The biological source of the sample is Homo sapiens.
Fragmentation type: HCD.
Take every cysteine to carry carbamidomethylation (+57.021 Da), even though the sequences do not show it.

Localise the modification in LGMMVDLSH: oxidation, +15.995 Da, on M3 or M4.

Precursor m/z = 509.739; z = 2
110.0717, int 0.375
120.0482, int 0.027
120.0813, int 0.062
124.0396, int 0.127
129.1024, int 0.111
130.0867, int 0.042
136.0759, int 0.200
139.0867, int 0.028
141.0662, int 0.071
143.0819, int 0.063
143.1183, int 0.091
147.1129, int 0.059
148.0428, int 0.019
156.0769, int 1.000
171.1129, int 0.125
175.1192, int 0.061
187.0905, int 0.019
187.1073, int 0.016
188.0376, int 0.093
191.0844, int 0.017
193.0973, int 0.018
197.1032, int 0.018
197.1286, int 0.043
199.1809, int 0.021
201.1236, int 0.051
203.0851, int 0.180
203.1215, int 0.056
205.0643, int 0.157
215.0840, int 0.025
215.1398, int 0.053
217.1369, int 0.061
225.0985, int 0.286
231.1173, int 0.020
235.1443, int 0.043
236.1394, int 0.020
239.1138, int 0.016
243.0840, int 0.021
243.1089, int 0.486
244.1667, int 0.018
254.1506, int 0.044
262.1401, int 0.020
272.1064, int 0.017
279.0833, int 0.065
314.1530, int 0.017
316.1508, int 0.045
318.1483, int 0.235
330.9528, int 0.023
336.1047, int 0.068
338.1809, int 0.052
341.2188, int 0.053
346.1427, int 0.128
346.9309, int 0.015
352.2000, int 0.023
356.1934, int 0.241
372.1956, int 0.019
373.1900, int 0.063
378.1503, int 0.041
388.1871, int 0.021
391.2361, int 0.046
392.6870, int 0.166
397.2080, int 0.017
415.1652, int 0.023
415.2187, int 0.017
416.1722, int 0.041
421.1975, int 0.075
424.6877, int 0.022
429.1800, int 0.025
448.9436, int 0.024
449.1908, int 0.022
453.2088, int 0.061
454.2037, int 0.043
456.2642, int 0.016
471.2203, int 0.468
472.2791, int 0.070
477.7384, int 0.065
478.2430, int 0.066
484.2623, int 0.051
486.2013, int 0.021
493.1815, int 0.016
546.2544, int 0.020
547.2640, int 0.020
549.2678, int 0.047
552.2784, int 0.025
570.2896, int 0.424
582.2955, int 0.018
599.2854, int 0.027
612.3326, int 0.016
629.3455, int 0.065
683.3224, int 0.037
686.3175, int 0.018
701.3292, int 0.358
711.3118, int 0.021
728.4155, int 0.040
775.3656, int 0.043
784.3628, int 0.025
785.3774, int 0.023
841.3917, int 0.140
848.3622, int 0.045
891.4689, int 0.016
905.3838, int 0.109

Modification at M3 explains b3 at 318.1483 and y6 at 701.3292; modification at M4 does not. The modified residue is M3: LGM[+15.9949]MVDLSH.

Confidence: 99%
Interpreted peaks: immonium H 110.0717 | a2 143.1183 | y1 156.0769 | b2 171.1129 | LS internal 201.1236 | MV-CO internal 203.1215 | GM[+15.9949] internal 205.0643 | y2-H2O 225.0985 | MV internal 231.1173 | y2 243.1089 | b3-CH4SO 254.1506 | M[+15.9949]M internal 279.0833 | DLS internal 316.1508 | b3 318.1483 | GM[+15.9949]M internal 336.1047 | y3-H2O 338.1809 | MVD internal 346.1427 | y3 356.1934 | M[+15.9949]MV internal 378.1503 | y7-CH4SO²⁺ 392.6870 | VDLS internal 415.2187 | a4 421.1975 | y7²⁺ 424.6877 | b4 449.1908 | y4-H2O 453.2088 | y4 471.2203 | precursor-CH4SO²⁺ 477.7384 | precursor-CH4SO²⁺ M+1 478.2430 | b5-CH4SO 484.2623 | M[+15.9949]MVD internal 493.1815 | y5-H2O 552.2784 | y5 570.2896 | b6-CH4SO 599.2854 | y6-H2O 683.3224 | y6 701.3292 | y7-CH4SO 784.3628 | y8-CH4SO 841.3917 | y7 848.3622 | y8 905.3838